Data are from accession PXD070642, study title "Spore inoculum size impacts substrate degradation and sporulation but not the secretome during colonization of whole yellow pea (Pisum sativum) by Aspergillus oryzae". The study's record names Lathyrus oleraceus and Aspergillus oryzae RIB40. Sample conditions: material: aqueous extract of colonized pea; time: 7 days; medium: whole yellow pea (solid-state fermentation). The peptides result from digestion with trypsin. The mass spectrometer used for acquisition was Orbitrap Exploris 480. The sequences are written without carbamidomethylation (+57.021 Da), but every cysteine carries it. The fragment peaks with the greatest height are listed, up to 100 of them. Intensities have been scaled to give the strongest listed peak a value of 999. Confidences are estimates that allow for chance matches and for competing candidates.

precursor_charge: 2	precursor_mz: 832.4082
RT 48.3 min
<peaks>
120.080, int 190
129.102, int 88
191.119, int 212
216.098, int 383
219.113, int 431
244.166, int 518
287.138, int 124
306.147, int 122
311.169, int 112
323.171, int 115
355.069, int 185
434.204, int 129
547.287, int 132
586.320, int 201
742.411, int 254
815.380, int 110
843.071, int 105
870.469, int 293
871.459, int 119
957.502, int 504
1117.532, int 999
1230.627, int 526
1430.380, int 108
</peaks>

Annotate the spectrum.
| m/z | ion |
|---|---|
| 244.17 | y2 +PK |
| 586.32 | y5 +NDL |
| 742.41 | y7 +GV |
| 870.47 | y9 +GA |
| 957.50 | y10 +S |
| 1117.53 | y11 +C |
| 1230.63 | y12 +L |
| 219.11 | b2 +FA |
| 306.15 | b3 +S |
| 434.20 | b4 +Q |
| 547.29 | b5 +L |
| 129.10 | y1-H2O |
| 191.12 | a2 |
| 216.10 | int(SQ) |
| 287.14 | int(ASQ) |
| 120.08 | immonium F |

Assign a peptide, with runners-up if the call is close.
FASQLCSGAGVNDLPK
Estimated confidence: 99%

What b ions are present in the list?
b2, b3, b4 and b5.

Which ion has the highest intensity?
Peak m/z 1117.532 -> y11: the last 11 residues (CSGAGVNDLPK), charge 1+.

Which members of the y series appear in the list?
y2, y5, y7, y9, y10, y11 and y12.

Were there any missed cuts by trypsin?
No missed cleavages.